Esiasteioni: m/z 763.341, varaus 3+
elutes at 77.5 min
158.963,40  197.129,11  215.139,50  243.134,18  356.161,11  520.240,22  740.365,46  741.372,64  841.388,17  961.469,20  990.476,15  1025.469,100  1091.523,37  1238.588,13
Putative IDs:
  EIMATTTDDDGIPSPSHPM[+15.9949]EK | 60%
Measured neutral mass: 2287.001 Da
Fragment annotation: {"y4": 520.240, "y7": 841.388, "y9": 1025.469, "b2": 243.134, "y9-CH4SO": 961.469, "b3-H2O": 356.161, "a2": 215.139}

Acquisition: Organism of origin: Saccharomyces cerevisiae. The sample: material: whole cell lysate, affinity pulldown eluate; medium: YPD; time: mid-exponential phase. Digested with trypsin. MS used: Q Exactive.